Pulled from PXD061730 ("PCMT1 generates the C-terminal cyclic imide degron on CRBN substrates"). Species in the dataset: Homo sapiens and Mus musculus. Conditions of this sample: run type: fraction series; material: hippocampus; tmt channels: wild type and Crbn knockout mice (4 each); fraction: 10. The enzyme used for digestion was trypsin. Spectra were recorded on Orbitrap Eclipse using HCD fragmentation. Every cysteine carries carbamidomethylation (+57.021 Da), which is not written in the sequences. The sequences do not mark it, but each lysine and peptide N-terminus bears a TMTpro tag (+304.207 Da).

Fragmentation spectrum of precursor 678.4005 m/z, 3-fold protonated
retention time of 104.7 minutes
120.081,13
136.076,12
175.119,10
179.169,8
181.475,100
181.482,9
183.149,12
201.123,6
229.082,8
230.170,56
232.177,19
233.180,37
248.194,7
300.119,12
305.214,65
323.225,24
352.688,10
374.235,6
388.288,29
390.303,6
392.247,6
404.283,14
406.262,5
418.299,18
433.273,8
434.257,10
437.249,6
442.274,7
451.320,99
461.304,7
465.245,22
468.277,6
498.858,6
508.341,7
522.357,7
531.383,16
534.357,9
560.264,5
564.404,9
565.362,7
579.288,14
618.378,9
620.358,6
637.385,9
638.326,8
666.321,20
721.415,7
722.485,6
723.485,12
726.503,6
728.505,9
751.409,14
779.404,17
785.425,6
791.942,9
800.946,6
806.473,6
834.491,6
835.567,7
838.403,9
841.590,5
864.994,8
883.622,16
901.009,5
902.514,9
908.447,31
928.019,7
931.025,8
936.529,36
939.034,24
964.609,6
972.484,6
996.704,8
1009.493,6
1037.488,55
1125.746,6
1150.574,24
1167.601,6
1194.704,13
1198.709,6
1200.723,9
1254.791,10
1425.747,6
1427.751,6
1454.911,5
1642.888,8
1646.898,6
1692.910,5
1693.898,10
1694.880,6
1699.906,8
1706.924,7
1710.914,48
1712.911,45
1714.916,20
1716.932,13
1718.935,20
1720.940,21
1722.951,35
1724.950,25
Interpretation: NCSIEEIKK
Estimated probability: 0.95
Error: -0.6 ppm
Backbone bonds with an ion: 7 of 8
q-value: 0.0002
Protein match: Caspase activity and apoptosis inhibitor 1 (CAAP1, Q9H8G2)
Protein positions: 169-177
Species: Homo sapiens
Neutral mass: 2032.180 Da
Fragment assignments: [(451.320, "y1"), (305.214, "cleaved tag"), (1037.488, "b6"), (908.447, "b5"), (1150.574, "b7"), (666.321, "b3"), (779.404, "b4"), (883.622, "y2"), (579.288, "b2"), (751.409, "a4"), (1254.791, "y5"), (791.942, "b8²⁺"), (996.704, "y3"), (638.326, "a3"), (498.858, "y3²⁺"), (1125.746, "y4"), (1009.493, "a6"), (1454.911, "y7")]